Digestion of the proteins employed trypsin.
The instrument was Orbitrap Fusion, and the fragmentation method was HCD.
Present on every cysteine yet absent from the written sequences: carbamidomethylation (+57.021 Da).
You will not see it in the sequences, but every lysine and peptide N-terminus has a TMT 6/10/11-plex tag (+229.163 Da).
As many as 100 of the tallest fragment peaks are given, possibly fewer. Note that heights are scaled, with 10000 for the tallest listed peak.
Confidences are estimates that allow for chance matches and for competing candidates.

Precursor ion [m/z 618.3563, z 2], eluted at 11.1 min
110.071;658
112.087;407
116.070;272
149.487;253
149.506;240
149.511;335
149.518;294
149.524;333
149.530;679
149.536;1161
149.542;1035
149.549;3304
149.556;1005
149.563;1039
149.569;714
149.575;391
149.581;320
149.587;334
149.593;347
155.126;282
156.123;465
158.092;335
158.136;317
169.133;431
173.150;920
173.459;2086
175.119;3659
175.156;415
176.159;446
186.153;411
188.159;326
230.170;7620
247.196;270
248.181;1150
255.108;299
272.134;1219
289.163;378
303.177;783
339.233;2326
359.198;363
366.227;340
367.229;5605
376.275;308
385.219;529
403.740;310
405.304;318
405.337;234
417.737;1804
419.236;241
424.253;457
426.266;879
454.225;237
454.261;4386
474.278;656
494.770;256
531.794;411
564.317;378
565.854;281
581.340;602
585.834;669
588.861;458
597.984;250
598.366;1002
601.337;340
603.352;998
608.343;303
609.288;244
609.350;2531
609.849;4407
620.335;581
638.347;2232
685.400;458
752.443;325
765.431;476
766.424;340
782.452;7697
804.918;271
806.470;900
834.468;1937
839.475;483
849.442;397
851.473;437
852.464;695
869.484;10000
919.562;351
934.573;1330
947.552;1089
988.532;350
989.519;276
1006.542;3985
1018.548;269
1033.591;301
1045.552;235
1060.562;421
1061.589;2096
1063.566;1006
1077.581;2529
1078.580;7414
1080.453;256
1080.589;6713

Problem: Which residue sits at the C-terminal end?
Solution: Arginine, written R.

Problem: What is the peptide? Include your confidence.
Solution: HSPSPVLNR
Reliability: 99%
Other candidates: none close

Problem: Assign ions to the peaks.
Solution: 175.12 (y1) | 289.16 (y2) | 598.37 (y5) | 685.40 (y6) | 782.45 (y7) | 869.48 (y8) | 367.23 (b1) | 454.26 (b2) | 638.35 (b4) | 834.47 (b6) | 417.74 (b6^2+) | 947.55 (b7) | 474.28 (b7^2+) | 1061.59 (b8) | 158.09 (y1-17) | 272.13 (y2-17) | 385.22 (y3-17) | 581.34 (y5-17) | 765.43 (y7-17) | 851.47 (y8-18) | 852.46 (y8-17) | 620.34 (b4-18) | 359.20 (b5-18^2+) | 339.23 (a1) | 426.27 (a2) | 806.47 (a6) | 919.56 (a7) | 609.35 (prec-18^2+) | 609.85 (prec-17^2+) | 424.25 (internal PVLN) | 608.34 (internal PSPVLN) | 110.07 (imm H) | 112.09 (imm R-17) | 230.17 (whole tag)

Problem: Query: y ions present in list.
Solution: y1, y2, y5, y6, y7 and y8.

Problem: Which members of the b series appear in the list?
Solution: b1, b2, b4, b6, b7 and b8.

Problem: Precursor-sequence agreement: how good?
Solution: The expected m/z is 618.3565, making the error -0.4 ppm.

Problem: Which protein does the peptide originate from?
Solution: Spermatogenesis-associated protein 6 (SPATA6, Q9NWH7), residues 351 to 359.